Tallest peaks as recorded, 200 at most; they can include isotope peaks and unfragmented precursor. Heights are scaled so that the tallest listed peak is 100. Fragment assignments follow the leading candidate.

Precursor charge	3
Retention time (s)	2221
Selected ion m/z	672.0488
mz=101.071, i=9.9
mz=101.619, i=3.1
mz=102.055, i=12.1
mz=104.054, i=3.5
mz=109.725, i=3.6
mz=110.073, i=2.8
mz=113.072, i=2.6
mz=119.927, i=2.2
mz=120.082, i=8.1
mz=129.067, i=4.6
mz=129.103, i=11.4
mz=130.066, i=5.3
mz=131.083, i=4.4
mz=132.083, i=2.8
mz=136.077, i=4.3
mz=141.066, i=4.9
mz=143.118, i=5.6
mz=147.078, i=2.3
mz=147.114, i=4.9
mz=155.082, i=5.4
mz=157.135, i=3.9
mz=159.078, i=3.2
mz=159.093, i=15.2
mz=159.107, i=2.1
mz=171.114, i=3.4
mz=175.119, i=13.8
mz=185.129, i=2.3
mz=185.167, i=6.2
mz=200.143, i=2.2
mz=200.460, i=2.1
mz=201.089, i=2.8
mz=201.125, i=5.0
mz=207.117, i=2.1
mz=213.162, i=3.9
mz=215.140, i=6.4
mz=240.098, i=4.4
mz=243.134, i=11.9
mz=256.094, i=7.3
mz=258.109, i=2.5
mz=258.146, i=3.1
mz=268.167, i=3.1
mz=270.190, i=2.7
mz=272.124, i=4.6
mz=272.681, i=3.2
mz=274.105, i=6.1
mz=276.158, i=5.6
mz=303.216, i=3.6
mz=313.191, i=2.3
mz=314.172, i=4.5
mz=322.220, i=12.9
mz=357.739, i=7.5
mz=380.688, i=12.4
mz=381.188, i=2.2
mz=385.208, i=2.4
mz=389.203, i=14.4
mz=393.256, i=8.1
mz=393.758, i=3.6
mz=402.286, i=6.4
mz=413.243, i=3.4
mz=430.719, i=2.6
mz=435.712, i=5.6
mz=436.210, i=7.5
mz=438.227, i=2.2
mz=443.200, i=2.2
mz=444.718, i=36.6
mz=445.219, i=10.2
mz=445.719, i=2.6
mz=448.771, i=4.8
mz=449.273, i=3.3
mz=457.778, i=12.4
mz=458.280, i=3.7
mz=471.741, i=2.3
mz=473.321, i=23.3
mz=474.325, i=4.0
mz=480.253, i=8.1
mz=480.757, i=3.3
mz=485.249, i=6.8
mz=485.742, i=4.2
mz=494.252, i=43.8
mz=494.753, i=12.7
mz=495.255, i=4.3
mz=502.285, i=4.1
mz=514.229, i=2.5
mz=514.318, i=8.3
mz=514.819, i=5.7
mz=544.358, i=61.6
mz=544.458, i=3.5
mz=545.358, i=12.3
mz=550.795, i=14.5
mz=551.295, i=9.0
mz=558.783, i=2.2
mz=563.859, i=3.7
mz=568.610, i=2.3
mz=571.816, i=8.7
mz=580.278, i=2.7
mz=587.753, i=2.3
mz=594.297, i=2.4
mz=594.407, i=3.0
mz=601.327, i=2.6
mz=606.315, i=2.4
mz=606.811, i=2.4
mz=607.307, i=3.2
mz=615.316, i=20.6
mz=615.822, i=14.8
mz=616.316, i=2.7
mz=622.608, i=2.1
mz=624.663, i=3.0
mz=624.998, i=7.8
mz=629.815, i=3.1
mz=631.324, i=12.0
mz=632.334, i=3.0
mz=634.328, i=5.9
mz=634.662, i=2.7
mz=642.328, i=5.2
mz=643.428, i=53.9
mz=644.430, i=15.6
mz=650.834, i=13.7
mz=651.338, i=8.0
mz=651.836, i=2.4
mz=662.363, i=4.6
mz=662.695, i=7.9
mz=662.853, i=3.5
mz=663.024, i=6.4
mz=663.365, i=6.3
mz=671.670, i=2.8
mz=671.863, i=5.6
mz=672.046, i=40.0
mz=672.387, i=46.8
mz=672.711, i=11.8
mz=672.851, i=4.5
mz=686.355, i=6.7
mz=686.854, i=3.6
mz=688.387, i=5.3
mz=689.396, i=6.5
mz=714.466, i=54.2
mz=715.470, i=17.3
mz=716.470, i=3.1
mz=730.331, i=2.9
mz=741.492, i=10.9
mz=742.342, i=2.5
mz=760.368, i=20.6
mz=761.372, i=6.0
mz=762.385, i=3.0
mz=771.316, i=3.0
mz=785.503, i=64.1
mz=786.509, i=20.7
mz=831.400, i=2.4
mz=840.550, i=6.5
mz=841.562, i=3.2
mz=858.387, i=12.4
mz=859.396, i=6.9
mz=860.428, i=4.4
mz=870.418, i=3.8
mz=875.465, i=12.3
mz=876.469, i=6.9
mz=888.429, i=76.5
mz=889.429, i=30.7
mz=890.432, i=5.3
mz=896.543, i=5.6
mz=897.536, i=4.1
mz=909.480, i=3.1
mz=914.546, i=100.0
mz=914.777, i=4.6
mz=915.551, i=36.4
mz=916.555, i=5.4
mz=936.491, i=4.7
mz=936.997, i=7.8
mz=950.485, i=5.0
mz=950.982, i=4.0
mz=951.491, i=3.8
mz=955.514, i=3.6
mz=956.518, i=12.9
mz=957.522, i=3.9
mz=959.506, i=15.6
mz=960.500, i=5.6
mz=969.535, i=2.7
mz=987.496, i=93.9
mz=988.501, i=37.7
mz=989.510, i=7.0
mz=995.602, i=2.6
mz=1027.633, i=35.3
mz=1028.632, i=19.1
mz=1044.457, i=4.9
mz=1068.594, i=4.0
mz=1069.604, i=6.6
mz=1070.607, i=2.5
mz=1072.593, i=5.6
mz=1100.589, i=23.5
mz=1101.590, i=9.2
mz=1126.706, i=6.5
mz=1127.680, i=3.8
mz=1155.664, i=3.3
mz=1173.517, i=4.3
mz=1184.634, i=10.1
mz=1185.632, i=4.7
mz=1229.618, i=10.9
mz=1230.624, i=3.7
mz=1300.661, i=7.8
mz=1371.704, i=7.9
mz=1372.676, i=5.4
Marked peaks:
- y1, 175.119
- y2, 303.216
- y3, 402.286
- y4, 473.321
- y5, 544.358
- y5²⁺, 272.681
- y6, 643.428
- y6²⁺, 322.220
- y7, 714.466
- y7²⁺, 357.739
- y8, 785.503
- y8²⁺, 393.256
- y9, 914.546
- y9²⁺, 457.778
- y10, 1027.633
- y10²⁺, 514.318
- y11, 1126.706
- y11²⁺, 563.859
- b2, 270.190
- b3²⁺, 201.125
- b4, 502.285
- b5, 631.324
- b6, 760.368
- b6²⁺, 380.688
- b7, 888.429
- b7²⁺, 444.718
- b8, 987.496
- b8²⁺, 494.252
- b9, 1100.589
- b9²⁺, 550.795
- b10, 1229.618
- b10²⁺, 615.316
- b11, 1300.661
- b11²⁺, 650.834
- b12, 1371.704
- b12²⁺, 686.355
- y9-H2O, 896.543
- y9-H2O²⁺, 448.771
- b4-NH3²⁺, 243.134
- b7-H2O, 870.418
- b7-H2O²⁺, 435.712
- b7-NH3²⁺, 436.210
- b8-NH3²⁺, 485.742
- b10-H2O²⁺, 606.315
- b10-NH3²⁺, 606.811
- b11-NH3²⁺, 642.328
- a7, 860.428
- a8, 959.506
- a9, 1072.593
- parent³⁺, 672.046
- int. AV-CO, 143.118
- int. AV, 171.114
- int. VI-CO, 185.167
- int. EA, 201.089
- int. VI, 213.162
- int. EQ-H2O, 240.098
- int. EQ, 258.109
- int. EAA, 272.124
- int. AAVA, 313.191
- int. IEA, 314.172
- int. IEAA, 385.208
- int. VIEA, 413.243
- Q immonium, 101.071
- E immonium, 102.055
- M immonium, 104.054
- b6²⁺ 13C, 381.188
- y8²⁺ 13C, 393.758
- b7²⁺ 13C, 445.219
- b7²⁺ 13C2, 445.719
- y9-H2O²⁺ 13C, 449.273
- y9²⁺ 13C, 458.280
- y4 13C, 474.325
- b8²⁺ 13C, 494.753
- b8²⁺ 13C2, 495.255
- y10²⁺ 13C, 514.819
- y5 13C, 545.358
- b9²⁺ 13C, 551.295
- b10-NH3²⁺ 13C, 607.307
- b10²⁺ 13C, 615.822
- b5 13C, 632.334
- y6 13C, 644.430
- b11²⁺ 13C, 651.338
- b11²⁺ 13C2, 651.836
- b12²⁺ 13C, 686.854
- y7 13C, 715.470
- y7 13C2, 716.470
- b6 13C, 761.372
- y8 13C, 786.509
- b7 13C, 889.429
- b7 13C2, 890.432
- y9 13C, 915.551
- y9 13C2, 916.555
- b8 13C, 988.501
- b8 13C2, 989.510
- y10 13C, 1028.632
- b9 13C, 1101.590
- b10 13C, 1230.624
Matches:
1. LRMTEEQVIEAAVAAVKR [99%]
Mods: none
Calculated monoisotopic mass: 2013.1041 Da
Cleavages seen: 16 of 17
Source protein: 2-isopropylmalate synthase (leuA, A0A1M6E579)
Observed mass: 2013.125 Da
Residues the ladder does not order: L1-R2

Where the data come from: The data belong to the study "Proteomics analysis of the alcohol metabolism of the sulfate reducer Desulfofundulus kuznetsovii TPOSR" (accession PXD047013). The sample material stems from Desulfofundulus sp. TPOSR. Digest: trypsin. MS/MS on Orbitrap Exploris 480, fragmentation by HCD.